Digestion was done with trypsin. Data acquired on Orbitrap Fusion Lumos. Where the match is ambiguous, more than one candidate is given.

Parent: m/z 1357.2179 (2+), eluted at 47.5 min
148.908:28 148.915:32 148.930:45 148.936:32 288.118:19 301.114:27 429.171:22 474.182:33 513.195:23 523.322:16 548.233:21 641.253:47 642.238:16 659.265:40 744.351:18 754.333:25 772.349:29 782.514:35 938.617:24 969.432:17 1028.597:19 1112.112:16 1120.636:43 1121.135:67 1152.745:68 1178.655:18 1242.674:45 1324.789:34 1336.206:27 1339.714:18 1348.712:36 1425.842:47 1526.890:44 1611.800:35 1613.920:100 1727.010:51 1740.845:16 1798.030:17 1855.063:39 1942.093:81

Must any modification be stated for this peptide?
No modifications to list.

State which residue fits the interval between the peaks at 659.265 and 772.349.
The distance between the peaks is 113.084, which fits the residue mass of leucine or isoleucine (L/I), 113.084.

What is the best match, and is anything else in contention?
TEGADGQISGALSTTGDTLRPALQIIK (prob. 0.99)

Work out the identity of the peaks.
288.118 [b3]; 301.114 [internal-DGQ]; 474.182 [b5]; 513.195 [b6-H2O]; 523.322 [internal-PALQI]; 641.253 [b7-H2O]; 642.238 [b7-NH3]; 659.265 [b7]; 744.351 [a8]; 754.333 [b8-H2O]; 772.349 [b8]; 782.514 [y7]; 938.617 [y8]; 969.432 [b11-H2O]; 1112.112 [y22-NH3^2+]; 1120.636 [y22^2+]; 1121.135 [y22^2+ isotope]; 1152.745 [y10]; 1324.789 [y12]; 1348.712 [parent-NH3^2+]; 1425.842 [y13]; 1526.890 [y14]; 1613.920 [y15]; 1727.010 [y16]; 1798.030 [y17]; 1855.063 [y18]; 1942.093 [y19]

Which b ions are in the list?
b3, b5, b7 and b8.

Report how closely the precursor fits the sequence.
Taking 1357.2220 as the calculated m/z, the error equals -3.0 ppm.

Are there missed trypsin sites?
Count: 0.